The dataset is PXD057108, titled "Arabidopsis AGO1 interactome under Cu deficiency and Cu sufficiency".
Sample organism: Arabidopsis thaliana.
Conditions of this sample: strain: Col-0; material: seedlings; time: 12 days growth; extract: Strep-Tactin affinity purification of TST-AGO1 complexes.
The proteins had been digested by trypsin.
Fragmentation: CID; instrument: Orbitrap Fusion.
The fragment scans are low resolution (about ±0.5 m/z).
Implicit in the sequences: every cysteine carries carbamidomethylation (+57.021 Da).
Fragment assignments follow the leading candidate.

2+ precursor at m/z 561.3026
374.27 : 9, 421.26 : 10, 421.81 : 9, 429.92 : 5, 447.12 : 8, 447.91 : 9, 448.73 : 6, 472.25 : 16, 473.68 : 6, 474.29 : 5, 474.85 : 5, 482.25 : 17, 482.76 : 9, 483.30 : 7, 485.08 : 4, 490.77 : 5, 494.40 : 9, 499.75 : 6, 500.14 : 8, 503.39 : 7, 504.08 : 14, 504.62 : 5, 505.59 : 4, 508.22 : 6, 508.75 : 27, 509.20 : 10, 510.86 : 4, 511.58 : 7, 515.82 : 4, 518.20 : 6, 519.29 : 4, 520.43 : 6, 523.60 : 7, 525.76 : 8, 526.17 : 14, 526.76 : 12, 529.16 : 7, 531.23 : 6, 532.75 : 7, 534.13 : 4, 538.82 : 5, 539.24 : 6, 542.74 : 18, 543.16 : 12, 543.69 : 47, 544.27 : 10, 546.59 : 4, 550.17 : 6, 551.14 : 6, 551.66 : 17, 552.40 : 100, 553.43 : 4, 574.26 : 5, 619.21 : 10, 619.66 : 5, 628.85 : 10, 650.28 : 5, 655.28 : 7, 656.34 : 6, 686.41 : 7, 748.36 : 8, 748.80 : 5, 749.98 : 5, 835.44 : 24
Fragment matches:
472.25 y4
619.21 y5
748.36 y6
835.44 y7
482.25 y8(2+)
374.27 b4
650.28 b6
552.40 parent-H2O(2+)
What it could be:
1) TGKSEFPVTR	99%
Modified residues: none
Elemental formula: C49H80N14O16
Calculated mass: 1120.5877 Da
Precursor error: +2.6 ppm
Intensity explained: 29%
Bonds covered: 5 of 9